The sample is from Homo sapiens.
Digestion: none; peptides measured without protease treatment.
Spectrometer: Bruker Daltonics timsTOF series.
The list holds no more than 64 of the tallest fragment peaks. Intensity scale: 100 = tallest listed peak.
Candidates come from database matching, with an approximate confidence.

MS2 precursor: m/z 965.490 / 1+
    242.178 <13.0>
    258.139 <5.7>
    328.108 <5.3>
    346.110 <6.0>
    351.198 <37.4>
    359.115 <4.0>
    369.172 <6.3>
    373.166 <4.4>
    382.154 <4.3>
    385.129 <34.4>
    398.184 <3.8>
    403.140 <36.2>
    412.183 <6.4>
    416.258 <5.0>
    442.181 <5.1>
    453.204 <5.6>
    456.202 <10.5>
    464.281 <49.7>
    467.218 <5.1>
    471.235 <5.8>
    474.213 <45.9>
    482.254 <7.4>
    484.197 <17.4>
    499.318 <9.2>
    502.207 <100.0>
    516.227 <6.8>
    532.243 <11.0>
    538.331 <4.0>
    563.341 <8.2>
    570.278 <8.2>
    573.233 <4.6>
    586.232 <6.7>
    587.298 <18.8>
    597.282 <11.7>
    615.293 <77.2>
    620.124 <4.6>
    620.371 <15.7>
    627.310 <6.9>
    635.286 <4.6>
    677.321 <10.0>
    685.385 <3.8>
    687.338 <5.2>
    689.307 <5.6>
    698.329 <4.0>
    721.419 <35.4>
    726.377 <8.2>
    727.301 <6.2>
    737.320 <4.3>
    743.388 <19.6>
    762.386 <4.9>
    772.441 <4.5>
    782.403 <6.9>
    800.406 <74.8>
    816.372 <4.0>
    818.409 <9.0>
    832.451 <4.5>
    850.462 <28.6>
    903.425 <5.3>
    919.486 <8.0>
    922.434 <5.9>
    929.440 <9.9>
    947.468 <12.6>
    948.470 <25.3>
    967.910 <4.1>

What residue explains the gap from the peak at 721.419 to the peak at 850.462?
The residue mass of glutamate (E) is 129.043, which matches the gap of 129.043.

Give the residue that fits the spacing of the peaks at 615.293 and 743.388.
The gap amounts to 128.095; the matching residue is lysine (K) at residue mass 128.095.

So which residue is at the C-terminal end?
That is phenylalanine (F).

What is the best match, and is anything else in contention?
DETGVLKGF (99%)

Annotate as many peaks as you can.
b5 502.21
b6 615.29
b8 800.41
y4 464.28
a5 474.21
y3 351.20
b4 403.14
y7 721.42
b4-H2O 385.13
y8 850.46
p-NH3 948.47
b7 743.39
a6 587.30
b5-H2O 484.20
y6 620.37
p-H2O 947.47
b6-H2O 597.28
y5 563.34
b8-H2O 782.40
int TGV 258.14
y8-H2O 832.45

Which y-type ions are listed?
y3, y4, y5, y6, y7 and y8.

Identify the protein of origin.
Cytosolic 5'-nucleotidase 3A (NT5C3A, Q9H0P0), residues 234 to 242.

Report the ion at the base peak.
The peak at m/z 502.207 is b5: the first 5 residues (DETGV), charge 1+.

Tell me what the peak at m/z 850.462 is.
The peak at m/z 850.462 is the ion y8, which here means the last 8 residues (ETGVLKGF), charge 1+.